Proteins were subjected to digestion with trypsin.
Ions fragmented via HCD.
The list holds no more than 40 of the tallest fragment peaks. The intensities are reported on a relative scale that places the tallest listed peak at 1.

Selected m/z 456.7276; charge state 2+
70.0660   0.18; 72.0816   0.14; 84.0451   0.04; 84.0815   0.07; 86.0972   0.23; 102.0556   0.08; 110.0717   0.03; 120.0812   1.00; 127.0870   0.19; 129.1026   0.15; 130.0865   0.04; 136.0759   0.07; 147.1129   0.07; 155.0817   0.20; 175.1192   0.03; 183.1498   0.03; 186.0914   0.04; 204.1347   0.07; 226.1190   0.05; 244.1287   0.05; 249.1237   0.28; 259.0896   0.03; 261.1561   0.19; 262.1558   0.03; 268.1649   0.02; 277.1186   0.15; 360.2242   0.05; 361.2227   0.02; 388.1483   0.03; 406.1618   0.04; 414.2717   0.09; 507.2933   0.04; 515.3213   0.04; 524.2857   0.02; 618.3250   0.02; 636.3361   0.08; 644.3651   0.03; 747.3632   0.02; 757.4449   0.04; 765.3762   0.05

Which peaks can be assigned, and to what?
120.08: imm F, 249.12: a2, 261.16: y2, 277.12: b2, 129.10: y1-H2O, 72.08: imm V, 636.34: y5, 102.06: imm E, 147.11: y1, 84.08: imm K-NH3, 360.22: y3, 244.13: y2-NH3, 765.38: y6, 84.05: imm E-H2O, 406.16: b3, 507.29: y4, 130.09: y1-NH3, 388.15: b3-H2O, 618.33: y5-H2O, 747.36: y6-H2O

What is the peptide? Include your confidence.
1) FEEFVNK (0.99)
Apparently also in the isolation window: GPLETPIGK/2 at m/z 456.26, with 155.08: b2, 204.13: y2, 268.16: b3, 414.27: y4, 515.32: y5, 644.37: y6, 757.44: y7